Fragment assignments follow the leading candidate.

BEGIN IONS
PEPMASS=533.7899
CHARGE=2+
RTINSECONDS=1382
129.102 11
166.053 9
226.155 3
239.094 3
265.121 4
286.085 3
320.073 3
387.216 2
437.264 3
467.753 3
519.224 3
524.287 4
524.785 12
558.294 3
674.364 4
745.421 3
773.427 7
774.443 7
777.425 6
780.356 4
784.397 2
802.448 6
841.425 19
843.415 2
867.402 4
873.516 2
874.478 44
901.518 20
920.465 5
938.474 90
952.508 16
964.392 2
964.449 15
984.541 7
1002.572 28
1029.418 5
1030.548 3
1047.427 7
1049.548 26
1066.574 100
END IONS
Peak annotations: 166.053 (y1), 265.121 (y2), 784.397 (y6), 841.425 (y7), 938.474 (y8), 226.155 (b2), 802.448 (b7), 901.518 (b8), 777.425 (y7-CH4SO), 874.478 (y8-CH4SO), 920.465 (y8-H2O), 524.785 (precursor-H2O^2), 1066.574 (precursor), 674.364 (int(PGSRYI))
Likeliest peptide: KPGSRYIVM[+15.9949]
How sure: secure, 99%
Modified residues: oxidation on M9
Formula: C47H79N13O13S
Calculated monoisotopic mass: 1065.5641 Da
Precursor mass error: +1.1 ppm
Intensity explained: 65%
Bond coverage: 5 of 8
Measured neutral mass: 1065.565 Da

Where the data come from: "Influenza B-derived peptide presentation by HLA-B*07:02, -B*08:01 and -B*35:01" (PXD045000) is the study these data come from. The sample was obtained from Homo sapiens. The peptides under study were measured in the absence of a protease digestion step. MS used: Q Exactive.